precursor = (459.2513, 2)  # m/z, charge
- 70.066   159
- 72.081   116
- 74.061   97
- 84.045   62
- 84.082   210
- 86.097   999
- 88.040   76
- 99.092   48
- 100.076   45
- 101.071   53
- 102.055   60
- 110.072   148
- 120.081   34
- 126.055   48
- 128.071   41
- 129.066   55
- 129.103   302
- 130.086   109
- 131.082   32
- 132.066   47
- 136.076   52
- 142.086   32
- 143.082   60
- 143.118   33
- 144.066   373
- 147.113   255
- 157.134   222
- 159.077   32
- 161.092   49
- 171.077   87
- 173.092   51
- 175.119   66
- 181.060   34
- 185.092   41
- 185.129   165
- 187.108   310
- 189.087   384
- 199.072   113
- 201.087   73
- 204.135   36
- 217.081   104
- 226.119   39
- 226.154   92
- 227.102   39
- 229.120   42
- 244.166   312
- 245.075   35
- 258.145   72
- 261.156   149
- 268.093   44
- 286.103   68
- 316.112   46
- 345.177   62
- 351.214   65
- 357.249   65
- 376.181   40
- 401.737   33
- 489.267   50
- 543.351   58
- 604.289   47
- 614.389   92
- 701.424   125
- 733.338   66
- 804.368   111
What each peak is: 147.113: y1+ +K; 244.166: y2+ +P; 357.249: y3+ +L; 543.351: y4+ +K[Carboxymethyl]; 614.389: y5+ +A; 701.424: y6+ +S; 351.214: y6++; 401.737: y7++ +T; 217.081: b2+ +DT; 129.103: y1-H2O+; 130.086: y1-NH3+; 226.154: y2-H2O+; 199.072: b2-H2O+; 286.103: b3-H2O+; 88.040: a1+; 189.087: a2+; 131.082: int SA-CO; 159.077: int SA; 258.145: int AK[Carboxymethyl]; 345.177: int SAK[Carboxymethyl]; 70.066: imm. P; 74.061: imm. T; 84.082: imm. K-NH3; 86.097: imm. L/I
Sequences that fit:
* DTSAK[Carboxymethyl]LPK (prob. 75%)
* other (prob. 25%)

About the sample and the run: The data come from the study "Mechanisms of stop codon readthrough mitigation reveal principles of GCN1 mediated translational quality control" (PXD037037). Organisms in this study: Caenorhabditis elegans and Homo sapiens. Enzyme: trypsin. Fragment spectra were generated by HCD and measured on Q Exactive HF.